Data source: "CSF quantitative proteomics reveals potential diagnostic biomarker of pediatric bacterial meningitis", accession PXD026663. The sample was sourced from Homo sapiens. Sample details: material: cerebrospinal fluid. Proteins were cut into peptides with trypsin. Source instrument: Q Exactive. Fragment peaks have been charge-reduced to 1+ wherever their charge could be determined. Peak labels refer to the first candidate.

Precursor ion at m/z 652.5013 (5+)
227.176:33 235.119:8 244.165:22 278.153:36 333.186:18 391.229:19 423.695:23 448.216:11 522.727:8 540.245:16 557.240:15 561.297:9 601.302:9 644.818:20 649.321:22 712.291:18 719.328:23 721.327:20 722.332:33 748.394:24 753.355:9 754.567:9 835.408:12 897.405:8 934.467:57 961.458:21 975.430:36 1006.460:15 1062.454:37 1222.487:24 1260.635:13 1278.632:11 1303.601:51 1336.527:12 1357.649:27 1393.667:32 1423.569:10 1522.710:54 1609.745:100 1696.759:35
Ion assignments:
mz,ion
227.176,b2+
235.119,internal PH
278.153,y2+
601.302,b10++
644.818,b11++
649.321,y5+
748.394,y6+
897.405,y15-NH3++
934.467,y7+
1260.635,y10-H2O+
1278.632,y10+
1393.667,y11+
1522.710,y12+
1609.745,y13+
1696.759,y14+
Leading candidate: ILPHRPDNEESC(cam)NSSEDESKWVEELMK, probability 90%
Modifications: carbamidomethylation on C12
Molecular formula: C136H212N38O51S2
Calculated monoisotopic mass: 3257.4605 Da
Backbone bonds with an ion: 12 of 26
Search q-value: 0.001
Protein's organism: Homo sapiens
Order not fixed by the main ion series: P3-E10, C12-N13, E18-K20, E23-L25, M26-K27